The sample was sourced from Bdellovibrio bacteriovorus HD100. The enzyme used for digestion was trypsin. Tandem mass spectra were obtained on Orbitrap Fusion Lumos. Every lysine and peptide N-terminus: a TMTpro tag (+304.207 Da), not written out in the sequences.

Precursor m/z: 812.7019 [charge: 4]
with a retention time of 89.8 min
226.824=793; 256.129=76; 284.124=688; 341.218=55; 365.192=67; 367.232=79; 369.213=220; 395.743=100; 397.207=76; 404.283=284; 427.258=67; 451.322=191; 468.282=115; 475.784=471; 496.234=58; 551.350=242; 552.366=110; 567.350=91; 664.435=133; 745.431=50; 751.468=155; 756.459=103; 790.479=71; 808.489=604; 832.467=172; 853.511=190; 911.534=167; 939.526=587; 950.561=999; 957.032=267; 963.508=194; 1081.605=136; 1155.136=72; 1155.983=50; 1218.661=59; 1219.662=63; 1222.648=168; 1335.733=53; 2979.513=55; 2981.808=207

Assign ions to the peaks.
y1 +K 451.322
y2 +T 552.366
y4 +GF 756.459
y5 +P 853.511
y5++ 427.258
y6 +P 950.561
y6++ 475.784
y7 +M 1081.605
y8 +H 1218.661
y15++ 957.032
y19++ 1155.136
b1 +V 404.283
b2 +F 551.350
b3 +L 664.435
b4 +S 751.468
b5 +G 808.489
b6 +M 939.526
b9 +PAD 1222.648
b10 +I 1335.733
y3-H2O++ 341.218
b5-H2O 790.479
a6 911.534
PGT internal 256.129
PAD internal 284.124
VQH internal 365.192
IPGT internal 369.213
PADI internal 397.207
PGTLV internal 468.282
VQHM internal 496.234
PGTLVV internal 567.350
y8 iso1 1219.662

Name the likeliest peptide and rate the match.
VFLSGMPADIPGTLVVQHMPPGFTK
Estimated probability: 99%

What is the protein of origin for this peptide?
Protein-glutamate methylesterase/protein-glutamine glutaminase (cheB, P62635), residues 180 to 204.

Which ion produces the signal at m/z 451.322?
m/z 451.322: y1, the last residue (K), charge 1+.